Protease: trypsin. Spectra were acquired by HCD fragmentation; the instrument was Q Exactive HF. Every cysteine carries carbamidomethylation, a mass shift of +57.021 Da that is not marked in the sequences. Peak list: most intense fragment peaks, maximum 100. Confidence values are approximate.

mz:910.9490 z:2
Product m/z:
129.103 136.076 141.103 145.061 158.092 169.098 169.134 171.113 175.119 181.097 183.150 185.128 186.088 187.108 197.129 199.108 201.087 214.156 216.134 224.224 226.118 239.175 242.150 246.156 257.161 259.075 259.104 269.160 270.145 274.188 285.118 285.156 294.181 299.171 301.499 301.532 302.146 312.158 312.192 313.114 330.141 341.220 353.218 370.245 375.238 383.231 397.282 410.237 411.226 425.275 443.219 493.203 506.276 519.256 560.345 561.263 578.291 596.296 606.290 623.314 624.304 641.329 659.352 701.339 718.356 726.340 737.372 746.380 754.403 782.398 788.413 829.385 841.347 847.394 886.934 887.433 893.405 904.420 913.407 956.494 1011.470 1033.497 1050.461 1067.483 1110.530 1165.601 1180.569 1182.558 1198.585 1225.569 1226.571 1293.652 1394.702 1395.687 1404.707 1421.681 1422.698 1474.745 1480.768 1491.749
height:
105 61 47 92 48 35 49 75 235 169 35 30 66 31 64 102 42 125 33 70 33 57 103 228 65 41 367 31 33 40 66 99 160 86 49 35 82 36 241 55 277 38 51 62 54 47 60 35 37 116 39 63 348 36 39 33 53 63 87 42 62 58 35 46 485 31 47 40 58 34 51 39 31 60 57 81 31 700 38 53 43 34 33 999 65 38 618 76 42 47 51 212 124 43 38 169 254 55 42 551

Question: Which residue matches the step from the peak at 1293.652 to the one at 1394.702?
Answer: For a gap of 101.050, the match is threonine (T), with residue mass 101.048.

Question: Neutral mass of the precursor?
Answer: 1819.883 Da, found by subtracting 1.00728 from the m/z and multiplying the difference by 2.

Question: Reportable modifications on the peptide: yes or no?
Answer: The answer is no.

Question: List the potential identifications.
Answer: SGNAPTLLYGEPDMTVR
Reliability: almost certain, 99%
Not ruled out: none found

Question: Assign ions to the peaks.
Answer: 175.119 y1 | 274.188 y2 | 375.238 y3 | 506.276 y4 | 718.356 y6 | 847.394 y7 | 904.420 y8 | 1067.483 y9 | 1180.569 y10 | 1293.652 y11 | 1394.702 y12 | 1491.749 y13 | 746.380 y13++ | 145.061 b2 | 259.104 b3 | 330.141 b4 | 641.329 b7 | 754.403 b8 | 158.092 y1-NH3 | 257.161 y2-NH3 | 829.385 y7-H2O | 1050.461 y9-NH3 | 313.114 b4-NH3 | 623.314 b7-H2O | 624.304 b7-NH3 | 302.146 a4 | 141.103 int AP-CO | 169.098 int AP | 171.113 int PT-CO | 181.097 int PT-H2O | 186.088 int NA | 199.108 int PT | 270.145 int APT | 294.181 int PTL-H2O | 312.192 int PTL | 383.231 int APTL | 425.275 int PTLL | 136.076 immonium Y
Looks chimeric with: LAGGVPVDVVADETTGYR [z=2] - 185.128 b2 | 242.150 b3 | 299.171 b4 | 726.340 y6 | 1011.470 y9 | 1225.569 y11